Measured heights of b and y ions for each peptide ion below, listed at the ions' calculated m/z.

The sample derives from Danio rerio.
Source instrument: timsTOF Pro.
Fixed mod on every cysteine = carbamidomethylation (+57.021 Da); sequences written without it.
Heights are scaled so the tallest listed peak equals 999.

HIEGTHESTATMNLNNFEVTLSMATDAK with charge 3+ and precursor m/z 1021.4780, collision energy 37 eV
(818.873,999) (b15 2+)
(705.309,951) (b13 2+)
(949.429,672) (b17 2+)
(218.150,663) (y2)
(1114.008,538) (b20 2+)
(496.725,519) (b9 2+)
(761.851,509) (b14 2+)
(949.953,490) (y17 2+)
(582.768,451) (b11 2+)
(583.292,442) (y11 2+)
(891.396,432) (b8)
(1263.086,403) (y23 2+)
(636.302,375) (y6)
(804.363,375) (b7)
(937.466,365) (y9)
(333.177,355) (y3)
(875.894,317) (b16 2+)
(505.262,288) (y5)
(1013.950,250) (b18 2+)
(656.826,240) (y12 2+)
(1170.550,240) (b21 2+)
(1063.484,230) (b19 2+)
(1315.105,202) (b24 2+)
(538.262,192) (b5)
(1000.477,192) (y18 2+)
(434.225,183) (y4)
(1165.577,183) (y11)
(1063.480,173) (b10)
(723.334,125) (y7)
(770.869,125) (y14 2+)
(675.321,106) (b6)
(1036.534,96) (y10)
(532.244,86) (b10 2+)
(836.418,86) (y8)

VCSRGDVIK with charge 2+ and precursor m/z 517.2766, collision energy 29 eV
(675.288,999) (b6)
(774.356,562) (b7)
(887.440,345) (b8)
(359.265,173) (y3)
(260.197,112) (y2)
(934.477,75) (y8)
(687.415,64) (y6)
(560.261,30) (b5)
(774.447,30) (y7)
(260.106,26) (b2)
(531.314,17) (y5)
(474.292,16) (y4)
(503.239,14) (b4)

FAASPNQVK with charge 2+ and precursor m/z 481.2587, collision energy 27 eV
(672.367,999) (y6)
(585.336,842) (y5)
(743.405,801) (y7)
(488.283,553) (y4)
(219.113,545) (b2)
(814.442,528) (y8)
(377.182,388) (b4)
(374.240,231) (y3)
(290.150,74) (b3)

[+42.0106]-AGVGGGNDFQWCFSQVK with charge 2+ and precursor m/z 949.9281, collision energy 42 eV
(327.166,999) (b4)
(246.181,773) (y2)
(461.272,746) (y4)
(555.252,746) (b7)
(1344.604,719) (y10)
(374.240,466) (y3)
(817.348,386) (b9)
(441.209,360) (b6)
(270.145,333) (b3)
(384.188,280) (b5)
(945.406,266) (b10)
(608.340,160) (y5)
(1229.577,133) (y9)
(670.279,120) (b8)
(768.371,120) (y6)
(954.450,120) (y7)
(1082.509,120) (y8)

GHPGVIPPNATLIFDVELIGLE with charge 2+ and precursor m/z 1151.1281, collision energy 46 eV
(940.500,999) (b10)
(195.088,908) (b2)
(561.314,908) (b6)
(431.250,818) (y4)
(755.420,818) (b8)
(658.367,799) (b7)
(887.472,799) (y8)
(1267.716,763) (b13)
(1154.632,672) (b12)
(1041.548,654) (b11)
(1628.880,472) (b16)
(869.463,436) (b9)
(544.334,236) (y5)
(673.377,182) (y6)
(448.230,164) (b5)
(772.445,164) (y7)

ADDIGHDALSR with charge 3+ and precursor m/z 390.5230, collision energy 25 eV
(755.379,999) (y7)
(446.272,795) (y4)
(378.193,697) (y7 2+)
(349.683,380) (y6 2+)
(492.249,331) (y9 2+)
(498.225,274) (b10 2+)
(375.235,267) (y3)
(561.299,260) (y5)
(549.762,218) (y10 2+)
(698.358,211) (y6)
(868.464,148) (y8)
(434.735,91) (y8 2+)
(724.290,63) (b7)

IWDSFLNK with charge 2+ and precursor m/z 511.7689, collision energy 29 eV
(909.446,999) (y7)
(723.367,849) (y6)
(608.340,483) (y5)
(374.240,477) (y3)
(876.425,274) (b7)
(261.156,268) (y2)
(502.230,229) (b4)
(521.308,137) (y4)
(300.171,131) (b2)
(415.198,72) (b3)
(649.298,65) (b5)

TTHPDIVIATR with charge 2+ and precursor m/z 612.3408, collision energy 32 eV
(884.520,999) (y8)
(559.356,714) (y5)
(552.241,538) (b5)
(340.162,483) (b3)
(460.288,483) (y4)
(1021.579,362) (y9)
(347.204,307) (y3)
(787.467,274) (y7)
(672.440,99) (y6)

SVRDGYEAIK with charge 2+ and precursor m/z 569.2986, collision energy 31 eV
(878.400,999) (b8)
(807.363,878) (b7)
(515.257,464) (b5)
(680.361,407) (y6)
(678.321,321) (b6)
(991.484,300) (b9)
(260.197,278) (y2)
(343.209,264) (b3)
(458.236,164) (b4)
(331.234,143) (y3)
(460.277,143) (y4)
(795.388,93) (y7)